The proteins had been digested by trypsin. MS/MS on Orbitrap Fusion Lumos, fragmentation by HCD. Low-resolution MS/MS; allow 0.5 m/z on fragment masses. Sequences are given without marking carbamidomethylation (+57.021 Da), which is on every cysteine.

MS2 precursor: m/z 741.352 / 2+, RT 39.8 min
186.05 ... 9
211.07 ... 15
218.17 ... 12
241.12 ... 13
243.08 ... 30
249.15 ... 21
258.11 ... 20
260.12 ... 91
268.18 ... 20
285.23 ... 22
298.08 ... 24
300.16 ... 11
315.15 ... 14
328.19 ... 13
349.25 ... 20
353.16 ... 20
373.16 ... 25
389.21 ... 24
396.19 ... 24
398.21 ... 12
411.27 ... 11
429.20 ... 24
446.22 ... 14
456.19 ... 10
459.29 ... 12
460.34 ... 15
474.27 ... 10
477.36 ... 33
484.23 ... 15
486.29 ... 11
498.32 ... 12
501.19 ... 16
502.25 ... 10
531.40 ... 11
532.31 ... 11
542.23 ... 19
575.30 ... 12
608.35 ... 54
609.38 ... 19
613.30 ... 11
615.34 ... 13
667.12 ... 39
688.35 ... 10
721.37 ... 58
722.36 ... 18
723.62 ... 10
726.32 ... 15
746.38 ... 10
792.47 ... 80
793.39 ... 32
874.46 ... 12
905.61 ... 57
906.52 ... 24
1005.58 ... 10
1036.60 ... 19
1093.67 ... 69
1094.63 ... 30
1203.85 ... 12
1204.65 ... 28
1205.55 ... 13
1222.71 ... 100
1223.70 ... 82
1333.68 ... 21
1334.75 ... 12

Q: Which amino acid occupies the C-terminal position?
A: K, that is, lysine.

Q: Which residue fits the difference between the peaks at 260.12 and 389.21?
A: gap=129.09; residue=glutamate (E); residue mass=129.04

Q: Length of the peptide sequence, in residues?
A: 13 residues.

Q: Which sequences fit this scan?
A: MQEGMLALMQMAK (prob. 99%)

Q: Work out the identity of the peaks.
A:
* 1222.71 = y11
* 260.12 = b2
* 1223.70 = y11 M+1
* 792.47 = y7
* 1093.67 = y10
* 721.37 = y6
* 905.61 = y8
* 608.35 = y5
* 477.36 = y4
* 793.39 = y7 M+1
* 1094.63 = y10 M+1
* 243.08 = b2-NH3
* 1204.65 = y11-H2O
* 906.52 = y8 M+1
* 429.20 = b4-NH3
* 389.21 = b3
* 1333.68 = y12-NH3
* 349.25 = y3
* 1036.60 = y9
* 609.38 = y5 M+1
* 722.36 = y6 M+1
* 446.22 = b4
* 1205.55 = y11-H2O M+1
* 459.29 = y4-H2O
* 1334.75 = y12-NH3 M+1
* 218.17 = y2
* 874.46 = b8
* 1005.58 = b9